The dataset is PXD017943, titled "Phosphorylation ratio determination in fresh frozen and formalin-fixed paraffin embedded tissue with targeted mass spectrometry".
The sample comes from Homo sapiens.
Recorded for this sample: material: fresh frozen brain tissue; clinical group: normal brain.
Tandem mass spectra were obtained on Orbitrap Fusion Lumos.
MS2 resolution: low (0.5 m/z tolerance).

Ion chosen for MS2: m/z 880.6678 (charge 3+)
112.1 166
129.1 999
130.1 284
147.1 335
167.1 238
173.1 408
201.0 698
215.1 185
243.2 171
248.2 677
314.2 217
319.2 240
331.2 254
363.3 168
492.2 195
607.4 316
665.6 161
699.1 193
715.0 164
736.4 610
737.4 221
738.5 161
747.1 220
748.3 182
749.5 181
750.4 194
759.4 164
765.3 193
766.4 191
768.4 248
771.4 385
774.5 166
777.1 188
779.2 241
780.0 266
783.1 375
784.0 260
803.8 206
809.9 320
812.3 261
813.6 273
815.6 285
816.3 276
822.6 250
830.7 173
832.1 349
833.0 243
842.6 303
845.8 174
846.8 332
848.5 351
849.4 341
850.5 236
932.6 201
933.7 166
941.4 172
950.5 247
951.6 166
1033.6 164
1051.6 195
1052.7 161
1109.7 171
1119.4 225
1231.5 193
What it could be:
1. KSDGVKES[+79.9663]S[+79.9663]ES[+79.9663]TNTTIEDEDTK | less likely
2. KSDGVKES[+79.9663]S[+79.9663]EST[+79.9663]NTTIEDEDTK | less likely
3. KSDGVKES[+79.9663]SES[+79.9663]T[+79.9663]NTTIEDEDTK | less likely
4. KS[+79.9663]DGVKESS[+79.9663]ES[+79.9663]TNTTIEDEDTK | less likely
These differ only in where the modification sits.
Peak identities, assuming the first:
- 129.1: y1-H2O
- 147.1: y1
- 248.2: y2
- 314.2: b3-NH3
- 331.2: b3
- 363.3: y3
- 492.2: y4
- 607.4: y5
- 736.4: y6
- 737.4: y6 M+1
- 845.8: b14++
- 848.5: precursor-H3PO4+++
- 950.5: y8
- 951.6: y8 M+1
- 1051.6: y9
- 1052.7: y9 M+1